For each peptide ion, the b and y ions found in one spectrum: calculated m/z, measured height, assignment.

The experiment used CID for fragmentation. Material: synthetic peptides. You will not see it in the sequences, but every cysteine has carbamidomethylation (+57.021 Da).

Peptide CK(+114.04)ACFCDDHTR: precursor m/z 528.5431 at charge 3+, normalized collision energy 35
- "175.12","8" <y1>
- "202.09","1" <b2^2+>
- "207.12","10" <y3^2+>
- "237.61","1" <b3^2+>
- "264.63","11" <y4^2+>
- "276.17","12" <y2>
- "317.63","2" <b4^2+>
- "322.14","10" <y5^2+>
- "391.16","9" <b5^2+>
- "402.16","13" <y6^2+>
- "403.18","19" <b2>
- "413.23","21" <y3>
- "471.17","24" <b6^2+>
- "474.21","25" <b3>
- "475.69","53" <y7^2+>
- "555.71","37" <y8^2+>
- "586.20","9" <b8^2+>
- "591.23","100" <y9^2+>
- "634.24","16" <b4>
- "643.28","43" <y5>
- "654.73","22" <b9^2+>
- "705.26","9" <b10^2+>
- "712.30","8" <y10^2+>
- "781.31","7" <b5>
- "803.31","15" <y6>
- "941.34","2" <b6>
- "950.38","4" <y7>
- "1056.37","2" <b7>
- "1171.40","2" <b8>

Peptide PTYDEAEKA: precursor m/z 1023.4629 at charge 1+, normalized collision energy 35
- "362.17","4" <b3>
- "418.23","5" <y4>
- "477.20","37" <b4>
- "547.27","9" <y5>
- "606.24","21" <b5>
- "662.30","7" <y6>
- "677.28","34" <b6>
- "806.32","89" <b7>
- "825.36","13" <y7>
- "926.41","4" <y8>
- "934.42","100" <b8>

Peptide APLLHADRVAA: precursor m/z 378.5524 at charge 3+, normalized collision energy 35
- "169.10","9" <b2>
- "266.67","9" <b5^2+>
- "301.67","4" <y6^2+>
- "359.70","4" <b7^2+>
- "370.20","35" <y7^2+>
- "426.74","17" <y8^2+>
- "483.28","100" <y9^2+>
- "487.28","4" <b9^2+>
- "531.81","87" <y10^2+>
- "532.32","65" <b5>
- "602.33","9" <y6>
- "603.36","4" <b6>

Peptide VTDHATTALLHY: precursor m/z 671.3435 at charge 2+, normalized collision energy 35
- "316.15","2" <b3>
- "319.14","39" <y2>
- "432.22","12" <y3>
- "445.24","1" <y8^2+>
- "453.21","12" <b4>
- "455.74","2" <b9^2+>
- "512.28","1" <b10^2+>
- "513.77","32" <y9^2+>
- "524.25","23" <b5>
- "545.31","14" <y4>
- "571.29","47" <y10^2+>
- "580.81","100" <b11^2+>
- "616.35","7" <y5>
- "621.81","15" <y11^2+>
- "625.29","8" <b6>
- "717.39","12" <y6>
- "726.34","4" <b7>
- "797.38","16" <b8>
- "818.44","30" <y7>
- "889.48","26" <y8>
- "910.46","29" <b9>
- "1023.55","78" <b10>
- "1026.54","6" <y9>
- "1141.56","5" <y10>
- "1160.61","1" <b11>

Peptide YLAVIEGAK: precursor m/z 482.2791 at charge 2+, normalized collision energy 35
- "275.17","2" <y3>
- "277.15","40" <b2>
- "344.21","4" <y7^2+>
- "348.19","11" <b3>
- "400.75","10" <y8^2+>
- "404.21","6" <y4>
- "447.26","11" <b4>
- "517.30","18" <y5>
- "560.34","3" <b5>
- "616.37","16" <y6>
- "687.40","100" <y7>
- "689.39","2" <b6>
- "800.49","3" <y8>
- "817.45","2" <b8>

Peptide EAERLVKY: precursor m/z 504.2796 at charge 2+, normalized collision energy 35
- "182.08","15" <y1>
- "201.09","1" <b2>
- "310.18","40" <y2>
- "339.72","2" <y5^2+>
- "349.70","1" <b6^2+>
- "404.24","5" <y6^2+>
- "409.24","5" <y3>
- "413.74","31" <b7^2+>
- "439.76","17" <y7^2+>
- "486.23","17" <b4>
- "522.33","2" <y4>
- "599.31","10" <b5>
- "678.43","7" <y5>
- "698.38","100" <b6>
- "807.47","5" <y6>
- "826.48","28" <b7>

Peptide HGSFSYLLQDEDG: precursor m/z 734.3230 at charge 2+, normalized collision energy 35
- "320.11","1" <y3>
- "429.19","5" <b4>
- "435.14","25" <y4>
- "453.23","9" <b8^2+>
- "516.22","8" <b5>
- "517.26","4" <b9^2+>
- "563.19","51" <y5>
- "574.77","6" <b10^2+>
- "639.29","31" <b11^2+>
- "676.28","58" <y6>
- "679.28","31" <b6>
- "696.81","38" <b12^2+>
- "789.36","25" <y7>
- "792.37","77" <b7>
- "905.45","100" <b8>
- "952.43","8" <y8>
- "1033.51","82" <b9>
- "1039.46","8" <y9>
- "1148.54","11" <b10>
- "1277.58","10" <b11>